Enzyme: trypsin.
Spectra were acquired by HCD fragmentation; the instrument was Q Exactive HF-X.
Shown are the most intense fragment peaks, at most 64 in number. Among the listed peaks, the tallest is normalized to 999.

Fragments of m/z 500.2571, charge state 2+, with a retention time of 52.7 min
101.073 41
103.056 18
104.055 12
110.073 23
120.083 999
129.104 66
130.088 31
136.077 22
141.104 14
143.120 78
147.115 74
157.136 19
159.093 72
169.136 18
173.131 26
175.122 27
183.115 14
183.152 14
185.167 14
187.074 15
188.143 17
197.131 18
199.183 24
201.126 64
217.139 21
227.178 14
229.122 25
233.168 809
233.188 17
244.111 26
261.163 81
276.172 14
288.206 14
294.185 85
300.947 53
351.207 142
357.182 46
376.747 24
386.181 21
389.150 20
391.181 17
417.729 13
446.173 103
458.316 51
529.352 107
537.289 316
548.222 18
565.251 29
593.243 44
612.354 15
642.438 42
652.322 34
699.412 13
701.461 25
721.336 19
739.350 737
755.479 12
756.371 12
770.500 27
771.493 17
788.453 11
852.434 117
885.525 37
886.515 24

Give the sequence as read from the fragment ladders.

A precursor at m/z 500.2571 with charge 2+ means a neutral mass of 998.500 Da.

Reading from the C-terminal end, the y series starts at water plus a proton (19.018):
y1 147.115: +128.097 = K
y2 294.185: +147.070 = F
y3 351.207: +57.022 = G
y4 537.289: +186.082 = W
y5 652.322: +115.033 = D
y6 739.350: +87.028 = S
y7 852.434: +113.084 = L/I
Remainder from the last y ion to MH+: 147.07 = F

FISDWGFK, calculated mass 998.486 Da, is the peptide that was matched. The mass differences alone cannot distinguish L from I.

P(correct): 99%
Marked peaks:
* 147.115 = y1
* 294.185 = y2
* 351.207 = y3
* 537.289 = y4
* 652.322 = y5
* 739.350 = y6
* 852.434 = y7
* 261.163 = b2
* 129.104 = y1-H2O
* 130.088 = y1-NH3
* 276.172 = y2-H2O
* 721.336 = y6-H2O
* 233.168 = a2
* 173.131 = IS-CO internal
* 183.115 = IS-H2O internal
* 201.126 = IS internal
* 244.111 = WG internal
* 389.150 = SDW internal
* 391.181 = WGF internal
* 446.173 = SDWG internal
* 120.083 = imm. F
* 159.093 = imm. W